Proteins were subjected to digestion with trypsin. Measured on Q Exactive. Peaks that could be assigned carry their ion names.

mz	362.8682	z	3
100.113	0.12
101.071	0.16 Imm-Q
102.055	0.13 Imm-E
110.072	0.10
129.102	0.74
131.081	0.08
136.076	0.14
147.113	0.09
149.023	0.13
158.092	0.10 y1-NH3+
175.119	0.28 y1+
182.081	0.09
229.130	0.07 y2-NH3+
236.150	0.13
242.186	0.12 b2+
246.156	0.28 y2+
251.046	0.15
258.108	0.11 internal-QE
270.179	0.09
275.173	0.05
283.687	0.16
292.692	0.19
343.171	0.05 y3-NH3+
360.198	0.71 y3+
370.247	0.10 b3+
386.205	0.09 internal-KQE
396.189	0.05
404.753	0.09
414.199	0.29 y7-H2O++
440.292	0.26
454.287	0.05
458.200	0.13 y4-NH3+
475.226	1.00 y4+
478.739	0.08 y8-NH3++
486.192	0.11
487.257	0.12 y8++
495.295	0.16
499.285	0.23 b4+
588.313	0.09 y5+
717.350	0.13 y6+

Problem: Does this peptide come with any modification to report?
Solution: No modifications to list.

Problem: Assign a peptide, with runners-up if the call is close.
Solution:
- LKQEIDNAR (prob. 99%)

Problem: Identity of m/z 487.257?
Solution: The ion y8++ accounts for m/z 487.257: the last 8 residues (KQEIDNAR), charge 2+.

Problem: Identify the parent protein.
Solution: Homer protein homolog 1 (Homer1, Q9Z2Y3), residues 282 to 290.

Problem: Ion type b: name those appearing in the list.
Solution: b2, b3 and b4.

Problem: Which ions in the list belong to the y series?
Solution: y1, y2, y3, y4, y5, y6 and y8.